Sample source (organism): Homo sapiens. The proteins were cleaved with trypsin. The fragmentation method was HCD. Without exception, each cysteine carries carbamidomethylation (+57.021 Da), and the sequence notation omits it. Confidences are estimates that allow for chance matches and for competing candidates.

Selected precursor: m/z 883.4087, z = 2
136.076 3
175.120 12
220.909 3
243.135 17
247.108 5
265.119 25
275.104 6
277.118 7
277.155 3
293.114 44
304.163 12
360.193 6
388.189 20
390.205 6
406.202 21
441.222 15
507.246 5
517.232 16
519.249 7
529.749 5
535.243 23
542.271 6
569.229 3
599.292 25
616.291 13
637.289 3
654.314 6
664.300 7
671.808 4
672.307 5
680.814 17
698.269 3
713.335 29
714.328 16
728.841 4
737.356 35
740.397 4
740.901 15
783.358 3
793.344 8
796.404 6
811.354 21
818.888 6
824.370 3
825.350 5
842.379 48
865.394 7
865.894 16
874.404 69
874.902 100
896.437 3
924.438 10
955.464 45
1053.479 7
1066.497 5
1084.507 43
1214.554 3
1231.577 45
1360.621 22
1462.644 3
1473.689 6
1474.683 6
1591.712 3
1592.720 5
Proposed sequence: EYLEFEIENGTHER [99%]
Modifications: none | Formula: C77H112N20O28 | Calculated monoisotopic mass: 1764.7955 Da | Matched intensity: 88% | Cleavages seen: 13 of 13 | Protein match: Pre-mRNA-processing factor 39 (PRPF39, Q86UA1) | Protein positions: 358-371 | Taxon: Homo sapiens | Residues whose order the peaks leave open: none
Peaks accounted for:
p-NH3^2: 874.90
p-H2O^2: 874.40
y7: 842.38
y10: 1231.58
y8: 955.46
b2: 293.11
y9: 1084.51
y12^2: 737.36
y6: 713.34
a2: 265.12
y5: 599.29
b4: 535.24
y11: 1360.62
b3: 406.20
b6: 811.35
b3-H2O: 388.19
y11^2: 680.81
int. LE: 243.14
b4-H2O: 517.23
y3: 441.22
y10^2: 616.29
y2: 304.16
y1: 175.12
b7: 924.44
b6-H2O: 793.34
int. EF: 277.12
b5-H2O: 664.30
b8: 1053.48
int. LEFE: 519.25
y4: 542.27
y13^2: 818.89
b2-H2O: 275.10
int. LEF: 390.21
y9-H2O: 1066.50
a4: 507.25
y7-NH3: 825.35
b13 M+1: 1592.72
y11-H2O^2 M+1: 672.31
y12-NH3^2: 728.84
y11-H2O^2: 671.81
Y immonium: 136.08
int. YL: 277.16
a6: 783.36
y7-H2O: 824.37
y10-NH3: 1214.55
b13: 1591.71
b12: 1462.64